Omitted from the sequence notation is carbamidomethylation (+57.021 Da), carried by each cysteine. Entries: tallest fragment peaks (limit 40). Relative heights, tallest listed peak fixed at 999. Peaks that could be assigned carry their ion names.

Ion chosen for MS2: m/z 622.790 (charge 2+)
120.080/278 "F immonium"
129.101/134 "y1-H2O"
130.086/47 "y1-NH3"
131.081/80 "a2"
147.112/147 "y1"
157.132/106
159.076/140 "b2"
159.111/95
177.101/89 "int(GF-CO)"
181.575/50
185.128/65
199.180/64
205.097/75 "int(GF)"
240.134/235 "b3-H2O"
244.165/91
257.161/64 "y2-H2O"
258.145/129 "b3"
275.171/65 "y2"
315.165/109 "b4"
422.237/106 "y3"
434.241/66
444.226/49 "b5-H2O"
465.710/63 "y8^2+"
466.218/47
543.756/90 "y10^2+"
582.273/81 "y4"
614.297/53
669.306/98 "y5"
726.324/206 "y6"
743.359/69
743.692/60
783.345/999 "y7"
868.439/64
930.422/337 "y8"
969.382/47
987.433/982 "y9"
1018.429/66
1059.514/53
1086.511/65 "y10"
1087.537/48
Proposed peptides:
#1 ASVGFGGSCFQK [0.99]
Modifications: only the fixed ones; Bond coverage: 10 of 11; Protein: UDP-glucose 6-dehydrogenase (UGDH, O60701); Position in protein: 268-279; Precursor neutral mass: 1243.565 Da; Residues the ladder does not order: A1-S2

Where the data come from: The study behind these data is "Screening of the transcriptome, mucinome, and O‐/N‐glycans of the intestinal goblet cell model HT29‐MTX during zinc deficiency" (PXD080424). Source organism: Homo sapiens. Proteins were subjected to digestion with trypsin. Measured on Orbitrap Eclipse (HCD).